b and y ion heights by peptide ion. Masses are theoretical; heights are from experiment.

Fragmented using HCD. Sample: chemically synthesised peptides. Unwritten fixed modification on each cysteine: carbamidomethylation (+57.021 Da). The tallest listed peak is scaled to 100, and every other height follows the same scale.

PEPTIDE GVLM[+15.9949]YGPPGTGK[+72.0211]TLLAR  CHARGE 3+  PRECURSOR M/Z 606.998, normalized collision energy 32
BEGIN PEAKS
m=157.097 h=71.14 [b2]
m=175.119 h=100.00 [y1]
m=246.156 h=34.16 [y2]
m=270.181 h=34.03 [b3]
m=287.190 h=1.11 [y5(2+)]
m=359.240 h=32.52 [y3]
m=387.248 h=8.72 [y6(2+)]
m=417.217 h=29.74 [b4]
m=472.324 h=41.48 [y4]
m=543.319 h=7.46 [y10(2+)]
m=573.372 h=73.00 [y5]
m=580.280 h=16.05 [b5]
m=591.846 h=33.94 [y11(2+)]
m=637.301 h=15.92 [b6]
m=674.334 h=5.29 [b13(2+)]
m=701.888 h=15.67 [y13(2+)]
m=734.354 h=67.92 [b7]
m=773.488 h=21.89 [y6]
m=822.937 h=3.94 [b16(2+)]
m=830.509 h=28.71 [y7]
m=831.407 h=2.12 [b8]
m=881.482 h=4.75 [y16(2+)]
m=888.428 h=4.03 [b9]
m=931.557 h=3.94 [y8]
m=988.579 h=17.80 [y9]
m=989.476 h=3.20 [b10]
m=1046.498 h=2.37 [b11]
m=1085.631 h=34.13 [y10]
m=1239.706 h=0.83 [y12]
END PEAKS

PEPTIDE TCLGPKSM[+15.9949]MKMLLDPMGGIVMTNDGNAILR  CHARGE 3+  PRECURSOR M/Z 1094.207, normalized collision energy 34
BEGIN PEAKS
m=175.119 h=64.75 [y1]
m=288.203 h=26.95 [y2]
m=401.287 h=25.32 [y3]
m=643.389 h=70.07 [y6]
m=872.458 h=29.42 [y8]
m=973.506 h=85.30 [y9]
m=1104.547 h=76.27 [y10]
m=1203.615 h=100.00 [y11]
m=1430.742 h=40.31 [y14]
m=1510.267 h=24.85 [y28(2+)]
m=1658.835 h=63.48 [y16]
END PEAKS

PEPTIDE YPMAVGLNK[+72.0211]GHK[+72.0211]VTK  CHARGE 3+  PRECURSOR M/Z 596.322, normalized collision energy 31
BEGIN PEAKS
m=147.113 h=39.04 [y1]
m=248.160 h=40.23 [y2]
m=261.123 h=47.12 [b2]
m=274.176 h=1.98 [y4(2+)]
m=342.706 h=5.83 [y5(2+)]
m=347.229 h=11.78 [y3]
m=371.216 h=15.47 [y6(2+)]
m=392.164 h=4.81 [b3]
m=463.201 h=8.61 [b4]
m=471.274 h=5.88 [y7(2+)]
m=523.771 h=2.99 [b9(2+)]
m=528.296 h=20.31 [y8(2+)]
m=547.345 h=29.52 [y4]
m=562.269 h=7.39 [b5]
m=584.838 h=6.16 [y9(2+)]
m=613.349 h=81.25 [y10(2+)]
m=619.291 h=3.26 [b6]
m=620.811 h=3.08 [b11(2+)]
m=662.883 h=77.59 [y11(2+)]
m=684.404 h=19.62 [y5]
m=698.401 h=100.00 [y12(2+)]
m=720.869 h=4.19 [b12(2+)]
m=732.375 h=2.86 [b7]
m=741.425 h=42.43 [y6]
m=763.922 h=83.11 [y13(2+)]
m=770.403 h=2.57 [b13(2+)]
m=812.448 h=35.33 [y14(2+)]
m=846.418 h=0.45 [b8]
m=941.541 h=20.67 [y7]
m=1046.534 h=0.95 [b9]
m=1055.584 h=31.10 [y8]
m=1103.555 h=0.74 [b10]
m=1168.668 h=2.87 [y9]
m=1225.690 h=26.25 [y10]
m=1324.758 h=6.35 [y11]
m=1395.795 h=1.17 [y12]
END PEAKS

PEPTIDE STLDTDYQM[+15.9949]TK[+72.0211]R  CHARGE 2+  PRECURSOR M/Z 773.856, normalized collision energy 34
BEGIN PEAKS
m=175.119 h=92.77 [y1]
m=189.087 h=85.89 [b2]
m=302.171 h=9.61 [b3]
m=375.235 h=27.03 [y2]
m=417.198 h=21.39 [b4]
m=457.724 h=7.78 [y6(2+)]
m=476.283 h=39.65 [y3]
m=518.246 h=8.23 [b5]
m=623.318 h=49.44 [y4]
m=751.377 h=61.23 [y5]
m=914.440 h=83.20 [y6]
m=1029.467 h=72.36 [y7]
m=1130.515 h=71.39 [y8]
m=1245.542 h=100.00 [y9]
m=1358.626 h=30.52 [y10]
END PEAKS

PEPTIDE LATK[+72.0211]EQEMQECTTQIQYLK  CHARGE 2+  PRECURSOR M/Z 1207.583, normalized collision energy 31
BEGIN PEAKS
m=147.113 h=21.50 [y1]
m=185.128 h=18.82 [b2]
m=260.197 h=36.21 [y2]
m=423.260 h=100.00 [y3]
m=486.292 h=4.31 [b4]
m=551.319 h=90.58 [y4]
m=615.335 h=50.39 [b5]
m=664.403 h=81.10 [y5]
m=743.393 h=38.77 [b6]
m=771.868 h=5.97 [y12(2+)]
m=792.461 h=33.79 [y6]
m=872.436 h=53.52 [b7]
m=893.509 h=50.63 [y7]
m=994.557 h=45.43 [y8]
m=1003.477 h=14.94 [b8]
m=1064.998 h=3.80 [y16(2+)]
m=1077.988 h=5.79 [b17(2+)]
m=1131.535 h=5.21 [b9]
m=1260.578 h=8.56 [b10]
m=1411.689 h=4.87 [y11]
m=1420.608 h=7.43 [b11]
m=1521.656 h=3.95 [b12]
m=1671.772 h=23.71 [y13]
END PEAKS

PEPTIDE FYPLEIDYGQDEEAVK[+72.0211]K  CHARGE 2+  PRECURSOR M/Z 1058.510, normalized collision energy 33
BEGIN PEAKS
m=147.113 h=16.25 [y1]
m=311.139 h=37.38 [b2]
m=347.229 h=100.00 [y2]
m=408.192 h=6.96 [b3]
m=446.297 h=21.00 [y3]
m=517.334 h=30.37 [y4]
m=646.377 h=15.54 [y5]
m=650.318 h=6.13 [b5]
m=775.420 h=16.39 [y6]
m=890.447 h=18.99 [y7]
m=903.444 h=3.59 [y15(2+)]
m=1018.505 h=5.70 [y8]
m=1041.493 h=6.81 [b8]
m=1075.527 h=43.36 [y9]
m=1238.590 h=28.03 [y10]
m=1353.617 h=32.50 [y11]
m=1466.701 h=23.97 [y12]
m=1595.744 h=12.02 [y13]
END PEAKS

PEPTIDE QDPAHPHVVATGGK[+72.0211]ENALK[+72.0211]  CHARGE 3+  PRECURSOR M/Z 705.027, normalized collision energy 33
BEGIN PEAKS
m=110.071 h=7.70 [y1(2+)]
m=244.093 h=3.76 [b2]
m=259.153 h=4.92 [y4(2+)]
m=423.732 h=6.67 [y6(2+)]
m=452.243 h=4.78 [y7(2+)]
m=517.298 h=31.01 [y4]
m=646.341 h=52.10 [y5]
m=734.371 h=6.56 [b14(2+)]
m=783.353 h=10.19 [b7]
m=846.457 h=25.00 [y6]
m=903.478 h=100.00 [y7]
m=1061.547 h=7.61 [y9]
m=1210.596 h=6.37 [b12]
m=1267.618 h=10.67 [b13]
m=1596.776 h=4.99 [b15]
END PEAKS

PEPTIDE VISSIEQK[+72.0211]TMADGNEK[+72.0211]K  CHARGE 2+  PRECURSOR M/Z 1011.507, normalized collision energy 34
BEGIN PEAKS
m=147.113 h=18.20 [y1]
m=213.160 h=67.87 [b2]
m=347.229 h=49.15 [y2]
m=387.224 h=25.76 [b4]
m=476.271 h=16.02 [y3]
m=647.336 h=90.53 [y5]
m=762.363 h=55.08 [y6]
m=833.400 h=66.02 [y7]
m=964.440 h=68.07 [y8]
m=1065.488 h=100.00 [y9]
m=1265.604 h=50.68 [y10]
m=1393.663 h=19.14 [y11]
m=1522.705 h=46.75 [y12]
END PEAKS

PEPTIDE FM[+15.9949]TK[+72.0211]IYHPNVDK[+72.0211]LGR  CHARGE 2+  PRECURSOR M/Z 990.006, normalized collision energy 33
BEGIN PEAKS
m=175.119 h=5.93 [y1]
m=232.140 h=2.94 [y2]
m=295.111 h=7.51 [b2]
m=345.224 h=4.02 [y3]
m=396.159 h=5.04 [b3]
m=545.341 h=24.16 [y4]
m=554.299 h=5.09 [y9(2+)]
m=596.275 h=6.37 [b4]
m=635.831 h=1.51 [y10(2+)]
m=660.367 h=2.66 [y5]
m=692.373 h=3.16 [y11(2+)]
m=709.359 h=2.90 [b5]
m=759.436 h=3.36 [y6]
m=792.431 h=2.47 [y12(2+)]
m=842.954 h=4.35 [y13(2+)]
m=873.479 h=5.76 [y7]
m=970.532 h=100.00 [y8]
m=1009.481 h=4.82 [b7]
m=1107.591 h=35.45 [y9]
m=1270.654 h=44.48 [y10]
m=1383.738 h=14.83 [y11]
m=1434.672 h=2.44 [b11]
m=1583.854 h=4.21 [y12]
m=1684.902 h=3.41 [y13]
END PEAKS

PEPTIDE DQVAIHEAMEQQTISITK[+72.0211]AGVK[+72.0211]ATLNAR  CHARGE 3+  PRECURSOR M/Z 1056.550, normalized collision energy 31
BEGIN PEAKS
m=175.119 h=11.74 [y1]
m=244.093 h=10.50 [b2]
m=246.156 h=14.47 [y2]
m=343.161 h=9.06 [b3]
m=360.199 h=30.79 [y3]
m=414.198 h=2.94 [b4]
m=423.246 h=6.09 [y7(2+)]
m=473.283 h=14.17 [y4]
m=527.282 h=3.07 [b5]
m=562.756 h=2.55 [b10(2+)]
m=574.331 h=19.63 [y5]
m=626.785 h=5.51 [b11(2+)]
m=636.867 h=2.83 [y11(2+)]
m=645.368 h=46.88 [y6]
m=664.341 h=3.56 [b6]
m=687.391 h=6.41 [y12(2+)]
m=690.814 h=1.34 [b12(2+)]
m=741.338 h=21.64 [b13(2+)]
m=793.384 h=3.59 [b7]
m=797.880 h=3.48 [b14(2+)]
m=841.396 h=3.54 [b15(2+)]
m=845.484 h=34.50 [y7]
m=864.421 h=6.95 [b8]
m=944.552 h=7.95 [y8]
m=995.461 h=6.98 [b9]
m=1001.574 h=100.00 [y9]
m=1022.573 h=0.88 [y18(2+)]
m=1072.611 h=46.41 [y10]
m=1112.549 h=1.56 [b20(2+)]
m=1124.504 h=9.83 [b10]
m=1162.083 h=2.24 [b21(2+)]
m=1252.563 h=11.72 [b11]
m=1272.727 h=13.56 [y11]
m=1348.184 h=1.45 [b24(2+)]
m=1373.775 h=15.66 [y12]
m=1380.621 h=2.17 [b12]
m=1486.859 h=4.58 [y13]
m=1573.891 h=9.13 [y14]
m=1594.753 h=2.48 [b14]
m=1686.975 h=2.38 [y15]
m=1794.869 h=2.88 [b16]
END PEAKS

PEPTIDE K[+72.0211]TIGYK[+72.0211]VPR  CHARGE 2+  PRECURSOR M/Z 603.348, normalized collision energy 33
BEGIN PEAKS
m=175.119 h=8.60 [y1]
m=272.172 h=24.19 [y2]
m=302.171 h=22.55 [b2]
m=318.174 h=0.56 [b5(2+)]
m=367.713 h=1.66 [y5(2+)]
m=371.240 h=8.04 [y3]
m=415.255 h=5.49 [b3]
m=452.766 h=1.73 [y7(2+)]
m=472.277 h=1.76 [b4]
m=571.356 h=16.53 [y4]
m=635.340 h=0.74 [b5]
m=734.420 h=21.74 [y5]
m=791.441 h=100.00 [y6]
m=835.456 h=0.66 [b6]
m=904.525 h=94.73 [y7]
m=1005.573 h=45.80 [y8]
END PEAKS

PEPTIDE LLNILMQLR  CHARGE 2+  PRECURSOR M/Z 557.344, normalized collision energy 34
BEGIN PEAKS
m=175.119 h=100.00 [y1]
m=227.175 h=10.38 [b2]
m=288.203 h=44.68 [y2]
m=341.218 h=14.58 [b3]
m=416.262 h=8.47 [y3]
m=547.302 h=24.66 [y4]
m=660.386 h=26.86 [y5]
m=773.470 h=6.49 [y6]
m=887.513 h=54.49 [y7]
END PEAKS

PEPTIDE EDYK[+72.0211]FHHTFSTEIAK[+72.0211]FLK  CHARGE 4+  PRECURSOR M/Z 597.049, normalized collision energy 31
BEGIN PEAKS
m=147.113 h=32.84 [y1]
m=204.136 h=0.63 [y3(2+)]
m=245.077 h=13.38 [b2]
m=260.197 h=31.91 [y2]
m=304.194 h=7.85 [y4(2+)]
m=339.713 h=4.64 [y5(2+)]
m=396.255 h=9.24 [y6(2+)]
m=407.265 h=21.67 [y3]
m=408.140 h=3.86 [b3]
m=419.236 h=19.82 [y10(3+)]
m=565.749 h=7.19 [b8(2+)]
m=607.381 h=44.56 [y4]
m=608.256 h=5.94 [b4]
m=639.283 h=14.18 [b9(2+)]
m=660.311 h=2.17 [b15(3+)]
m=678.419 h=100.00 [y5]
m=682.799 h=9.44 [b10(2+)]
m=733.323 h=12.12 [b11(2+)]
m=755.325 h=2.01 [b5]
m=791.503 h=22.42 [y6]
m=797.844 h=20.52 [b12(2+)]
m=854.386 h=0.80 [b13(2+)]
m=889.905 h=5.60 [b14(2+)]
m=892.384 h=3.05 [b6]
m=920.545 h=4.22 [y7]
m=989.963 h=5.69 [b15(2+)]
m=1029.443 h=5.27 [b7]
m=1130.490 h=0.83 [b8]
m=1277.559 h=1.74 [b9]
m=1594.681 h=1.62 [b12]
END PEAKS